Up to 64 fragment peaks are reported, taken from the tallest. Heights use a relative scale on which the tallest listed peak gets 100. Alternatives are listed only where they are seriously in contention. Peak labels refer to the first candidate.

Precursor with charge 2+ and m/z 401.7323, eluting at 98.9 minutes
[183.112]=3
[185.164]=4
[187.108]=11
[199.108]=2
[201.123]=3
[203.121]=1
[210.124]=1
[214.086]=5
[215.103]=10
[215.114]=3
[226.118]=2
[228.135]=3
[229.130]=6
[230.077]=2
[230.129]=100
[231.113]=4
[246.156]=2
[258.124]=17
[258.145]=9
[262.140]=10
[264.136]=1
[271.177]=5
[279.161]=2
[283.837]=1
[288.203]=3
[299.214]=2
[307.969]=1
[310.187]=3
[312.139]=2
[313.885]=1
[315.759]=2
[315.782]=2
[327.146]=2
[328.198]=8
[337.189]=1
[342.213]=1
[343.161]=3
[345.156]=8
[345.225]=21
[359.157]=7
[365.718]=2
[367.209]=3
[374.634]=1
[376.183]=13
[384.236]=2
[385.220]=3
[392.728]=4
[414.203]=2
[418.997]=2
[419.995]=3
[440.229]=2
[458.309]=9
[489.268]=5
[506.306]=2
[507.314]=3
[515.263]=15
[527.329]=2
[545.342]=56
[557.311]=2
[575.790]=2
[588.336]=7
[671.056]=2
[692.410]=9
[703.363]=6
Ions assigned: 230.129 a2; 545.342 y5; 258.124 b2; 515.263 b5; 187.108 int. SV; 458.309 y4; 258.145 int. SVA; 345.156 b3; 271.177 y2-NH3; 392.728 parent-H2O^2+; 288.203 y2; 327.146 b3-H2O; 527.329 y5-H2O; 342.213 y3-NH3
Shortlist:
1. AWSVARL [50%]
Observed mass: 801.450 Da

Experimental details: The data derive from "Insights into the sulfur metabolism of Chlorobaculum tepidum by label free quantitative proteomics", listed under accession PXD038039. Organism of origin: Chlorobaculum tepidum TLS. Recorded for this sample: material: whole cell lysate; time: 20 hours post incubation. Peptides were generated by digestion with trypsin. The experiment used HCD for fragmentation.